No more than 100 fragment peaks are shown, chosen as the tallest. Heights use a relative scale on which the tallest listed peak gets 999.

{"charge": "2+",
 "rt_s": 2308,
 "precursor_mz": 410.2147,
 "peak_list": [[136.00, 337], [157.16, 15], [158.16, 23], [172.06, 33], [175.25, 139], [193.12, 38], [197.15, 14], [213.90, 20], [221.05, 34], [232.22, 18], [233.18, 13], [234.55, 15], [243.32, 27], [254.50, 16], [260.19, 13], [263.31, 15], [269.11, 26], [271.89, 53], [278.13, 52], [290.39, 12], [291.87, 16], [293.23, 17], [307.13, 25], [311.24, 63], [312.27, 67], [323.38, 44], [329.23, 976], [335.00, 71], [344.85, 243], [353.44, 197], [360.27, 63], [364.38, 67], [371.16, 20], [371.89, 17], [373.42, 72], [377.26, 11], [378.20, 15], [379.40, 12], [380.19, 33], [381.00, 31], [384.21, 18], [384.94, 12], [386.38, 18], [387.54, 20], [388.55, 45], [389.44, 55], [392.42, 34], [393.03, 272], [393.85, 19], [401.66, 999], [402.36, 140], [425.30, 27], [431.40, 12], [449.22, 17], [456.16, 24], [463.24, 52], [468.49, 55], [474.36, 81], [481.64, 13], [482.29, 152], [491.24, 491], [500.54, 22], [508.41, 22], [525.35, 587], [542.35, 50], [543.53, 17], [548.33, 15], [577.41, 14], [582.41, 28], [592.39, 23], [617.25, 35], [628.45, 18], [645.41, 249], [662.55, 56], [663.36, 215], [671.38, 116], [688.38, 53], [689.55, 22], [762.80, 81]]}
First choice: GGYGRPGR
Match probability: 0.99
Other candidates: none close
PTMs: none
Elemental formula: C34H54N14O10
Theoretical neutral mass: 818.4147 Da
Mass error: +0.1 ppm
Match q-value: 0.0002
Measured neutral mass: 818.415 Da
Residues the ladder does not order: G4-R5, P6-G7
Peaks accounted for:
136.00: imm. Y
158.16: y1-17
175.25: y1
278.13: b3
311.24: y3-18
312.27: y3-17
329.23: y3
353.44: y6(2+)
401.66: precursor-18(2+)
474.36: b5-17
491.24: b5
525.35: y5-17
542.35: y5
543.53: y5 isotope
645.41: b7
688.38: y6-17
689.55: y6-17 isotope

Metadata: The sample was obtained from Trichonephila clavipes. Recorded for this sample: material: dragline silk. The protease here was trypsin. Data were collected on LTQ Orbitrap. MS2 resolution: low (0.5 m/z tolerance).